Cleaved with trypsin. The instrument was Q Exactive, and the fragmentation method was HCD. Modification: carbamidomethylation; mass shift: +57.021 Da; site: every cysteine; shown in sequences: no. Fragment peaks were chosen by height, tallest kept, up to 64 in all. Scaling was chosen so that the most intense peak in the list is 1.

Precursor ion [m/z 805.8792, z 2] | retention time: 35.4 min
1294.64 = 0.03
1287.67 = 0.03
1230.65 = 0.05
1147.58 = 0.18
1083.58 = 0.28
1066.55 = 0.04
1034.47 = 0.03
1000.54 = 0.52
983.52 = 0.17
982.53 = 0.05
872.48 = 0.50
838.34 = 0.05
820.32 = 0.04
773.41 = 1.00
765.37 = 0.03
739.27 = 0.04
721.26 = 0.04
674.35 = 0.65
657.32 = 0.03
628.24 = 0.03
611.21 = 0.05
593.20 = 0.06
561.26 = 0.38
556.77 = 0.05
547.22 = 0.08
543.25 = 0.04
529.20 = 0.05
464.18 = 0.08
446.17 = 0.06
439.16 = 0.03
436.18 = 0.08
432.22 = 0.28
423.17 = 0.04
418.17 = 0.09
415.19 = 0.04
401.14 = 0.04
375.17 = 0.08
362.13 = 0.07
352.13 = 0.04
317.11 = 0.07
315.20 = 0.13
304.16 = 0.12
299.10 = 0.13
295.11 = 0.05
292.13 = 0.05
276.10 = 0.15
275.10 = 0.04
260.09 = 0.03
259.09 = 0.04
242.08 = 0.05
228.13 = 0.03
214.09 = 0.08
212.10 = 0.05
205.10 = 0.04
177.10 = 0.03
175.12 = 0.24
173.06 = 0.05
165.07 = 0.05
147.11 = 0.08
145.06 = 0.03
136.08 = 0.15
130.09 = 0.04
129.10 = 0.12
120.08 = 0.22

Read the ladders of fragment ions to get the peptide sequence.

The precursor m/z of 805.8792 at charge 2+ translates to a neutral mass of 1609.744 Da.

y series, reading in from the C-terminus, initial value water plus a proton (19.018):
y1 175.12: +156.10 = R
y2 304.16: +129.04 = E
y3 432.22: +128.06 = Q
y4 561.26: +129.04 = E
y5 674.35: +113.09 = L/I
y6 773.41: +99.06 = V
y7 872.48: +99.07 = V
y8 1000.54: +128.06 = Q
y9 1147.58: +147.04 = M(+15.99)
y10 1294.64: +147.06 = F
From the final y ion to the full peptide (MH+): 316.11 = residues not identified by this step

Beginning at a proton (1.007), read the b ions from the N-terminus:
b2 173.06: +172.05 = perhaps D + G (order unknown)
b3 260.09: +87.03 = S
b4 317.11: +57.02 = G
b5 464.18: +147.07 = F
b6 611.21: +147.03 = M(+15.99)
b7 739.27: +128.06 = Q
b8 838.34: +99.07 = V

From these steps alone: [172.05 Da]SGFM(+15.99)QVVLEQER. Leu and Ile weigh the same, so both are written L.

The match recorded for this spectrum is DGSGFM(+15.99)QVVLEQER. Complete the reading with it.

172.05: DG, 172.048 by calculation
The peptide's calculated mass is 1609.741 Da.

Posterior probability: 0.99
Assigned peaks: 773.41 (y6) | 674.35 (y5) | 1000.54 (y8) | 872.48 (y7) | 561.26 (y4) | 432.22 (y3) | 1083.58 (y9-CH4SO) | 175.12 (y1) | 120.08 (F immonium) | 1147.58 (y9) | 983.52 (y8-NH3) | 276.10 (int(M(+15.99)Q)) | 299.10 (b4-H2O) | 304.16 (y2) | 464.18 (b5) | 375.17 (int(M(+15.99)QV)) | 547.22 (b6-CH4SO) | 436.18 (a5) | 317.11 (b4) | 446.17 (b5-H2O) | 593.20 (b6-H2O) | 242.08 (b3-H2O) | 173.06 (b2) | 292.13 (int(SGF)) | 982.53 (y8-H2O) | 295.11 (int(FM(+15.99))) | 838.34 (b8) | 1230.65 (y10-CH4SO) | 611.21 (b6) | 415.19 (y3-NH3) | 352.13 (int(GFM(+15.99))) | 205.10 (int(GF)) | 739.27 (b7) | 721.26 (b7-H2O) | 423.17 (int(FM(+15.99)Q)) | 820.32 (b8-H2O) | 543.25 (y4-H2O) | 228.13 (int(QV)) | 177.10 (int(GF-CO)) | 1287.67 (y11-CH4SO) | 439.16 (int(SGFM(+15.99))) | 1294.64 (y10) | 657.32 (y5-NH3) | 145.06 (a2) | 260.09 (b3)